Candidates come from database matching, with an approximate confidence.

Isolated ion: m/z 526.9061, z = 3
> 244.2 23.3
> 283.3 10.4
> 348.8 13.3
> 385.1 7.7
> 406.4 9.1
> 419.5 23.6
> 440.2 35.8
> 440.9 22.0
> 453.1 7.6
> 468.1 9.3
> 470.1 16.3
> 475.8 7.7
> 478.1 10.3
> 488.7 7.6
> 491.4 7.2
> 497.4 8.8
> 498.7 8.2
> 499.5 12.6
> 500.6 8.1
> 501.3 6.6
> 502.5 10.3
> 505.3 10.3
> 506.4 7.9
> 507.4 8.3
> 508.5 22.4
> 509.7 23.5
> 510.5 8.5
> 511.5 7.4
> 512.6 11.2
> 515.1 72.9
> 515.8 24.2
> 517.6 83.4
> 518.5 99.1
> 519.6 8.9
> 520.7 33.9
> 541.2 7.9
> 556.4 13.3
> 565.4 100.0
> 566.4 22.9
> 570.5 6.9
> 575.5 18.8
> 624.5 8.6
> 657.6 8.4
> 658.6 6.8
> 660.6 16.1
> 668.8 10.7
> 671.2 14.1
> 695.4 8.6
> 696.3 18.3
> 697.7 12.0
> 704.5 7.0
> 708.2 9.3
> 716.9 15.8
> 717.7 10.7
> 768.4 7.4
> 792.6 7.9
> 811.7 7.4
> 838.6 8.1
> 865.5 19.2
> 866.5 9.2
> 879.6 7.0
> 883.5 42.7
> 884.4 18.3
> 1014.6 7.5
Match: HTMEGPDDMPAHIK - secure
Mods: none
Calculated monoisotopic mass: 1577.6966 Da
Error: -0.1 ppm
Peak annotations: 565.4 is y5 | 883.5 is b8 | 566.4 is y5+i | 440.9 is b12(3+) | 696.3 is y6 | 884.4 is b8+i | 660.6 is b12(2+) | 716.9 is b13(2+) | 671.2 is y12(2+) | 348.8 is y6(2+) | 556.4 is b5 or b10(2+) | 512.6 is y9(2+) | 283.3 is y5(2+) | 406.4 is y7(2+) | 541.2 is y10(2+) | 385.1 is b7(2+) | 1014.6 is b9 | 768.4 is b7 | 811.7 is y7

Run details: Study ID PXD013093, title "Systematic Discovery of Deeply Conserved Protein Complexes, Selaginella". Organism(s): Selaginella moellendorffii. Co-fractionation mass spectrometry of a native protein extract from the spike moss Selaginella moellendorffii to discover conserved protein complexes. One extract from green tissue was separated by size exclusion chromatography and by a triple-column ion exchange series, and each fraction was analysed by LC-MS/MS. The sample: run type: fraction series; material: green tissue; extract: native protein extract, size exclusion chromatography; fraction: SEC fraction 26. Protease used: trypsin. Mass spectrometer used: Orbitrap Fusion Lumos. Expect fragment mass errors of up to 0.5 m/z.